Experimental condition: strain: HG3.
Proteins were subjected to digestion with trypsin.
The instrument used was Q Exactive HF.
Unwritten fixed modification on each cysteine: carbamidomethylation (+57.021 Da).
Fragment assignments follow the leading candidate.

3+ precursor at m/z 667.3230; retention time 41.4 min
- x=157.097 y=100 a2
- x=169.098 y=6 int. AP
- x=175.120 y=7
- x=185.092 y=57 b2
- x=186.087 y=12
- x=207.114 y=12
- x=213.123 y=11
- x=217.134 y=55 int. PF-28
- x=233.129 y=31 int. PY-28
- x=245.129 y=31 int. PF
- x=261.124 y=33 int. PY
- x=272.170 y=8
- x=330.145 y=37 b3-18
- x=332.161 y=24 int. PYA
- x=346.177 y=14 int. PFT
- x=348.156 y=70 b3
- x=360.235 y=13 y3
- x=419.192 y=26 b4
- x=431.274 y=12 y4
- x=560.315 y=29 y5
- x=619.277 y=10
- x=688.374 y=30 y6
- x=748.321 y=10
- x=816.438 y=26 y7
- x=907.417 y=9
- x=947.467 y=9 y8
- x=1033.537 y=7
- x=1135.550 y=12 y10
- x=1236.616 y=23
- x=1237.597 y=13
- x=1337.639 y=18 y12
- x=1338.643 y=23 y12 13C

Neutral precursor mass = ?
It comes to 1998.947 Da, via (m/z − 1.00728) × 3.

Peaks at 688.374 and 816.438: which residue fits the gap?
For a gap of 128.064, the match is glutamine (Q), with residue mass 128.059.

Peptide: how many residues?
Residue count: 18.

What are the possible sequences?
SPYAPFTTSTMQQEAGRK, 0.99

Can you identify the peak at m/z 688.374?
The ion observed at m/z 688.374 is y6. It represents the last 6 residues (QEAGRK), charge 1+.

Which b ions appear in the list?
b2, b3 and b4.